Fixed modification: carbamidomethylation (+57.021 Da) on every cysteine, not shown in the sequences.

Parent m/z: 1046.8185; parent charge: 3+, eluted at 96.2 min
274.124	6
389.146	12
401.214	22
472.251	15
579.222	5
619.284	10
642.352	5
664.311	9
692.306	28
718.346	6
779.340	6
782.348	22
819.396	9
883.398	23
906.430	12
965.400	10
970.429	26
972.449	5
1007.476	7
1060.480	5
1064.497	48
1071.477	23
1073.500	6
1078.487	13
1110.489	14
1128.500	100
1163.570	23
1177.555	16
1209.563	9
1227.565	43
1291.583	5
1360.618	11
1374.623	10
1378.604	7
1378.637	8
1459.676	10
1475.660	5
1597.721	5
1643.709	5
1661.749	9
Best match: LCDFGVSGELVNSVADTFVGTSTYM[+15.9949]APER
Assignment confidence: 0.99
PTMs: oxidation on M25
Formula: C135H208N34O48S2
Calculated mass: 3137.4322 Da
Precursor mass error: +0.5 ppm
Share of listed intensity explained: 94%
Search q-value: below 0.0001
Measured neutral mass: 3137.434 Da
Order not fixed by the main ion series: L1-C2, F4-V6, G8-E9, A15-T17, P27-R29
Annotated peaks:
y3: 401.214
y4: 472.251
y5: 619.284
y6: 782.348
y7: 883.398
y8: 970.429
y9: 1071.477
y10: 1128.500
y11: 1227.565
y12: 1374.623
y15: 1661.749
b2: 274.124
b3: 389.146
b6: 692.306
b7: 779.340
b9: 965.400
b10: 1078.487
b11: 1177.555
b12: 1291.583
b13: 1378.637
y6-CH4SO: 718.346
y7-CH4SO: 819.396
y8-CH4SO: 906.430
y9-CH4SO: 1007.476
y10-CH4SO: 1064.497
y10-H2O: 1110.489
y11-CH4SO: 1163.570
y11-H2O: 1209.563
y18-H2O^2: 972.449
b10-H2O: 1060.480
b13-H2O: 1360.618
b14-H2O: 1459.676
a6: 664.311

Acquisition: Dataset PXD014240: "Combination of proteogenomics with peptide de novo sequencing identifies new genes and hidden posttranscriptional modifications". Biological source: Sordaria macrospora. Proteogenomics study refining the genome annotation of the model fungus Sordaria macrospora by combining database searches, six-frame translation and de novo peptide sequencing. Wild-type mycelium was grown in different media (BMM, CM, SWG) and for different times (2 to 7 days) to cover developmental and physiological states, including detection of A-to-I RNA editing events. Conditions of this sample: strain: R19027 (wild type); genotype: wild type; genome: PRJNA391581; material: mycelium; time: 7 days; medium: BMM liquid medium; method: trypsin digestion, pH 8. Peptides were produced with trypsin as the protease.